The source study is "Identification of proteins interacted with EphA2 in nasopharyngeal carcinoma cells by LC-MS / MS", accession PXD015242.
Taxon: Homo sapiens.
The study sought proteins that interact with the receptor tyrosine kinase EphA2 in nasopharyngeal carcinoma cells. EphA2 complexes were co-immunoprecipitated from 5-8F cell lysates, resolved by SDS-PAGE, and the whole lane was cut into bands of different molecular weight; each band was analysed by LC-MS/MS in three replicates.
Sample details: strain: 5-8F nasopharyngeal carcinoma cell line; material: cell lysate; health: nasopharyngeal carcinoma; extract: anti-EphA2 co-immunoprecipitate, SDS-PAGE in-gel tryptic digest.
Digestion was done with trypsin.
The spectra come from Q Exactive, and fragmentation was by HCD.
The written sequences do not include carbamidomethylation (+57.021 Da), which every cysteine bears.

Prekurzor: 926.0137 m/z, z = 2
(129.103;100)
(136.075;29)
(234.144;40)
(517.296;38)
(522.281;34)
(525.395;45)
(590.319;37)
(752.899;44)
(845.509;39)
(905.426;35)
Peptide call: VREHPILGPYVQDLSK
Probability: 0.90
Mods: none; Error: +4.2 ppm; Share of listed intensity explained: 73%; Backbone bonds with an ion: 5 of 15; Protein match: Kinesin-like protein KIF1C (KIF1C, O43896); Position in protein: 168-183; Species: Homo sapiens; Order not shown by the fragments: V1-H4, P5-L7, G8-V11, Q12-D13, S15-K16
Fragment matches:
129.10 y1-H2O
136.08 immonium Y
234.14 y2
522.28 b4
590.32 y5
752.90 b13++
845.51 b7